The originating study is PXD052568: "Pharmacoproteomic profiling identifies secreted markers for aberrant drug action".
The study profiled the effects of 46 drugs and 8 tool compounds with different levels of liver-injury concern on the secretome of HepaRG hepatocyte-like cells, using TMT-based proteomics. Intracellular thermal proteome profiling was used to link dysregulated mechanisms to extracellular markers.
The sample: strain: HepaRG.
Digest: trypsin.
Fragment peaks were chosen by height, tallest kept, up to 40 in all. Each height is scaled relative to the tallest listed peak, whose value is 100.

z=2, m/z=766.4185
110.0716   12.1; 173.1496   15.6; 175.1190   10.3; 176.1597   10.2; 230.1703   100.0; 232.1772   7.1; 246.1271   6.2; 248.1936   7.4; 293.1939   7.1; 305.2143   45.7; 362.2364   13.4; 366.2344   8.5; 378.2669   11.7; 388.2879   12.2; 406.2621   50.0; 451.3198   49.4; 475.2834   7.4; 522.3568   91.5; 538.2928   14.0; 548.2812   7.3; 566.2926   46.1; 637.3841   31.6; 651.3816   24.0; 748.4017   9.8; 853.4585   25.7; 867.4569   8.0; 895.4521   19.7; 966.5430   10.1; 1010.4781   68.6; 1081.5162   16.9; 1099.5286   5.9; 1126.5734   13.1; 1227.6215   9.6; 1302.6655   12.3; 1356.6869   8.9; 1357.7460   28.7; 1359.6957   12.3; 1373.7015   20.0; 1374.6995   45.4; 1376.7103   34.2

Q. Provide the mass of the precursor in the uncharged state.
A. Neutral mass: 1530.822 Da; formula: (m/z − 1.00728) × 2.

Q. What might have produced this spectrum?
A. (+304.21)-TC(+57.02)LSEDAK(+304.21)
How sure: 99%
Also possible: none

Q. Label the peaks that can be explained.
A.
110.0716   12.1 ?; 173.1496   15.6 ?; 175.1190   10.3 ?; 176.1597   10.2 ?; 230.1703   100.0 ?; 232.1772   7.1 ?; 246.1271   6.2 ?; 248.1936   7.4 ?; 293.1939   7.1 ?; 305.2143   45.7 whole tag; 362.2364   13.4 ?; 366.2344   8.5 ?; 378.2669   11.7 a1; 388.2879   12.2 ?; 406.2621   50.0 b1; 451.3198   49.4 y1; 475.2834   7.4 ?; 522.3568   91.5 y2; 538.2928   14.0 a2; 548.2812   7.3 b2-H2O; 566.2926   46.1 b2; 637.3841   31.6 y3; 651.3816   24.0 a3; 748.4017   9.8 b4-H2O; 853.4585   25.7 y5; 867.4569   8.0 a5; 895.4521   19.7 b5; 966.5430   10.1 y6; 1010.4781   68.6 b6; 1081.5162   16.9 b7; 1099.5286   5.9 ?; 1126.5734   13.1 y7; 1227.6215   9.6 ?; 1302.6655   12.3 ?; 1356.6869   8.9 ?; 1357.7460   28.7 ?; 1359.6957   12.3 ?; 1373.7015   20.0 ?; 1374.6995   45.4 ?; 1376.7103   34.2 ?

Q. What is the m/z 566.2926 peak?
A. Peak m/z 566.2926 -> b2: the first 2 residues (TC), charge 1+.

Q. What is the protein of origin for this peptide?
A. Eukaryotic translation initiation factor 4 gamma 3 (EIF4G3, O43432), residues 460 to 467.

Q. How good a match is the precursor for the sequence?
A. The theoretical m/z is 766.4177, which gives an error of +1.0 ppm.

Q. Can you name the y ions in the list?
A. y1, y2, y3, y5, y6 and y7.